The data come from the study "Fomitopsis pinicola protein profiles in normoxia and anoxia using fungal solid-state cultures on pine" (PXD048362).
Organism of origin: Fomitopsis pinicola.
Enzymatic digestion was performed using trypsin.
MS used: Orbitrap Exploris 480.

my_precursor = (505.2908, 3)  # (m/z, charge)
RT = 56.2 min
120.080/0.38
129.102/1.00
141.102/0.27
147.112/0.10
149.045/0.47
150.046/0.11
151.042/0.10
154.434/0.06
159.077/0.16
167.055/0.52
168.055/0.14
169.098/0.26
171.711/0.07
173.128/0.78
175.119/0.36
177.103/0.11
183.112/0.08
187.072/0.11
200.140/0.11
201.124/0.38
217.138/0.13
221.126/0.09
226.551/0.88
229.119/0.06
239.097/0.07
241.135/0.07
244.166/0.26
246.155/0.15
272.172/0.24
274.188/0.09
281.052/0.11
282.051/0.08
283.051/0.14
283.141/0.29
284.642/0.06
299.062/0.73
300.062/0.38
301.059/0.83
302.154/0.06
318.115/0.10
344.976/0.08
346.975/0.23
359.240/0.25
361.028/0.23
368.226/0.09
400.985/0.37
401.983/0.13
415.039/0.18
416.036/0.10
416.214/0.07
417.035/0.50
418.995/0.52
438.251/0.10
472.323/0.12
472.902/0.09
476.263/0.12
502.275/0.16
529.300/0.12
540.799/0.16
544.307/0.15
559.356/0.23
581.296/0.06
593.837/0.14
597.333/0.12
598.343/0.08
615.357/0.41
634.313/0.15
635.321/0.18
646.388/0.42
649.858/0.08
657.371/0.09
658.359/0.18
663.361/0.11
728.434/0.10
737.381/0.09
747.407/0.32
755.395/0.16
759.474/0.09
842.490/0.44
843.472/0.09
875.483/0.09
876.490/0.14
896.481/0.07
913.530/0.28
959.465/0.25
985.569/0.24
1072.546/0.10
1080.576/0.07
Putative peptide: LSAKEPELSSLLAR
Estimated probability: 0.99
Modified residues: none
Elemental formula: C66H116N18O22
Calculated monoisotopic mass: 1512.8512 Da
Error: -0.4 ppm
Intensity explained: 21%
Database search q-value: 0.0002
Precursor neutral mass: 1512.851 Da
Peak labels:
a2+: 173.128
y6+: 646.388
b2+: 201.124
y1+: 175.119
a3+: 244.166
y3+: 359.240
y9+: 985.569
y5+: 559.356
b7+: 755.395
y2+: 246.155
b5+: 529.300
y4+: 472.323
b7-H2O+: 737.381
y12++: 657.371
y7+: 759.474
b2-H2O+: 183.112
internal SAKE: 416.214